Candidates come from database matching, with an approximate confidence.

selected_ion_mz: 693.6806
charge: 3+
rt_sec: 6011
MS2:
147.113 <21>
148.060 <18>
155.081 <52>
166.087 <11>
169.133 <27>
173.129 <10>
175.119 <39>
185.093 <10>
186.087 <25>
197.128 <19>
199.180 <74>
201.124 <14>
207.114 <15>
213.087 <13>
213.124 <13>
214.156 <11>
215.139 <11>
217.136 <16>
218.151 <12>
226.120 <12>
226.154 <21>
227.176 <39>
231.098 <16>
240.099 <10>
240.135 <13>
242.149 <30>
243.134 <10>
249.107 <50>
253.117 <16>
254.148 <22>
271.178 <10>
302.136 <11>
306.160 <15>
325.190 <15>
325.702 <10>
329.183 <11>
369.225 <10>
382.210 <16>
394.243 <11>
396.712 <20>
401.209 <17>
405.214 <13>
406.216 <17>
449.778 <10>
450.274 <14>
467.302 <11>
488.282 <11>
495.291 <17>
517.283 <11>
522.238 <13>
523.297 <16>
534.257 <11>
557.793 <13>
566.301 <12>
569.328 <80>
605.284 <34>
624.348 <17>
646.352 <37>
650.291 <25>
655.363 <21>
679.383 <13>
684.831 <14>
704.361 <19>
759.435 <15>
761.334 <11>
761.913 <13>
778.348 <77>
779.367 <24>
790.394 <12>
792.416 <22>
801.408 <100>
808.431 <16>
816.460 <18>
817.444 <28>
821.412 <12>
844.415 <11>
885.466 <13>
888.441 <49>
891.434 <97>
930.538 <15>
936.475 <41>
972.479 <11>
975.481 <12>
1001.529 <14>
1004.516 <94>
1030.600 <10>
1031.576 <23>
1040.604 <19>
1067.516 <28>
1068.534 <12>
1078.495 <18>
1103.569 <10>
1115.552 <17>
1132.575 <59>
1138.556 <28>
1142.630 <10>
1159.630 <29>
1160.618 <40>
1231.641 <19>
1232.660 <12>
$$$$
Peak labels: 175.119 is y1; 405.214 is y3; 534.257 is y4; 605.284 is y5; 704.361 is y6; 801.408 is y7; 401.209 is y7++; 888.441 is y8; 1001.529 is y9; 1004.516 is y17++; 821.412 is b7; 1078.495 is b9; 207.114 is a2
Proposed peptide: AYKSELEEQLSPVAEETR
Match probability: 99%
Modifications: none; Formula: C89H143N23O34; Calculated monoisotopic mass: 2078.0168 Da; Error: +1.5 ppm; Share of listed intensity explained: 19%; Protein: Apolipoprotein E (APOE, Q28502); Taxon: Macaca mulatta; Observed mass: 2078.020 Da; Order not shown by the fragments: Y2-E7, E8-Q9, E16-T17
Likely interfering peptide: LLSDHIEQMATE, charge 2, m/z 693.83; its peaks: 148.060 is y1; 227.176 is b2; 249.107 is y2; 679.383 is b6; 936.475 is b8; 1067.516 is b9; 1138.556 is b10

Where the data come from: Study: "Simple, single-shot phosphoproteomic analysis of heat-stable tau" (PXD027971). Species in the dataset: Macaca mulatta and Rattus norvegicus. Proteolytic enzyme: trypsin. For these measurements the instrument was Q Exactive.